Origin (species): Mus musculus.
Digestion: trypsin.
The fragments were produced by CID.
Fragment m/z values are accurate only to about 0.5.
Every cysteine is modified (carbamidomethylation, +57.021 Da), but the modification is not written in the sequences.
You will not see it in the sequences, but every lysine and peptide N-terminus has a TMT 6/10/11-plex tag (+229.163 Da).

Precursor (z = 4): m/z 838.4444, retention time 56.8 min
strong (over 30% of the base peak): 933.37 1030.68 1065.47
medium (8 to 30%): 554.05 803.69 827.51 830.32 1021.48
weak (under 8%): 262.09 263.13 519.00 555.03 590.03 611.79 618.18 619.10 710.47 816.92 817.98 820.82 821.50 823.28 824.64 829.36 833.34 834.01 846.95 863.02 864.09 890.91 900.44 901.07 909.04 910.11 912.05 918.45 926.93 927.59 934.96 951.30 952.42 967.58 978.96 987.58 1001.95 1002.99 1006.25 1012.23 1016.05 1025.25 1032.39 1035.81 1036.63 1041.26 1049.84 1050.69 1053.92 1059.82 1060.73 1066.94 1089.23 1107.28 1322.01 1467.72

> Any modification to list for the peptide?
No modification to report.

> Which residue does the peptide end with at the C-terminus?
Arginine, written R.

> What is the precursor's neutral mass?
3349.748 Da, calculated as (m/z − 1.00728) × 4.

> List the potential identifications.
STTVTFTVRPGTSQPITLQSRPPDYESR - secure, 99%

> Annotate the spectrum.
mz,ion
262.09,y2
554.05,y4
1065.47,y19++
710.47,y19+++
1012.23,y27+++
611.79,b9++
846.95,b14++
933.37,b24+++
1030.68,b26+++
820.82,y14-H2O++
1049.84,b18-H2O++
830.32,y14++ or b21+++
834.01,precursor-H2O++++
555.03,y4 isotope

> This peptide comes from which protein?
SH3 and multiple ankyrin repeat domains protein 2 (Shank2, Q80Z38), residues 1298 to 1325.

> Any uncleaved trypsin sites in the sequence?
Zero.